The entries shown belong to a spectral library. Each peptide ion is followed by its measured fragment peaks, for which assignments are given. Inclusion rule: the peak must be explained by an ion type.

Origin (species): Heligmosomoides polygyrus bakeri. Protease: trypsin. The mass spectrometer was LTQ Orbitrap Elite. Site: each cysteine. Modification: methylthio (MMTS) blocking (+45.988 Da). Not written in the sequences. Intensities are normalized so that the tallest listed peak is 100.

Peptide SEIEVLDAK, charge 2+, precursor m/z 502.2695
[102.054,3] immonium E
[147.112,10] y1
[189.087,80] a2
[201.122,3] y2-17
[215.139,12] int EI-28
[217.084,100] b2
[229.118,6] int EV
[243.134,21] int EI
[324.192,2] int IEV-18
[330.167,9] b3
[333.177,21] y3
[342.203,8] int IEV
[394.230,8] y7(2+)
[431.216,1] a4
[441.195,1] b4-18
[446.262,24] y4
[457.231,5] int EVLD
[459.209,6] b4
[471.246,1] int EIEV
[545.331,35] y5
[558.278,2] b5
[656.364,11] y6-18
[674.373,67] y6
[787.457,73] y7
[898.492,3] y8-18
[916.499,2] y8
ID confidence: firm

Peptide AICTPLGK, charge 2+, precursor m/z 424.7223
[157.133,100] a2
[183.149,4] int PL-28
[185.129,25] b2
[211.143,4] int PL
[348.105,5] int CTP
[414.271,62] y4
[497.312,3] y5-18
[515.319,15] y5
[664.315,91] y6
ID confidence: firm

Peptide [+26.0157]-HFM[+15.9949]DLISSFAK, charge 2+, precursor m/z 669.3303
[110.071,8] immonium H
[120.080,27] immonium F
[129.101,20] y1-18
[147.112,26] y1
[164.081,21] b1
[218.150,18] y2
[283.157,10] a2
[311.150,20] b2
[343.655,5] b5(2+)
[365.218,8] y3
[400.195,6] b6(2+)
[452.250,7] y4
[509.214,5] b4-64
[539.284,11] y5
[637.334,100] parent-64(2+)
[660.325,8] parent-18(2+)
[686.297,13] b5
[799.382,13] b6
[955.441,17] b8-18
[963.518,12] y9-64
[973.445,10] b8
[1027.506,11] y9
[1110.587,7] y10-64
ID confidence: good

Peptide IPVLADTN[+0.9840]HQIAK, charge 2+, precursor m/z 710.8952
[110.073,5] immonium H
[147.112,11] y1
[169.133,29] int PV-28
[197.129,41] int PV
[201.124,16] y2-17
[211.141,58] b2
[213.161,5] int VL
[218.150,19] y2
[310.213,69] b3
[331.234,9] y3
[423.298,16] b4
[494.328,7] b5
[496.277,6] int PVLAD
[545.783,18] b10(2+)
[547.287,5] y10-18(2+)
[556.294,17] y10(2+)
[596.351,28] y5
[602.323,7] b11(2+)
[605.829,8] y11(2+)
[609.365,6] b6
[637.841,6] b12(2+)
[645.349,14] y12-18(2+)
[654.355,100] y12(2+)
[812.430,15] y7
[825.437,4] b8
[927.457,20] y8
[980.483,5] y9-18
[998.494,39] y9
[1090.559,6] b10
[1093.566,5] y10-18
[1111.578,38] y10
[1210.649,18] y11
[1307.698,5] y12
ID confidence: firm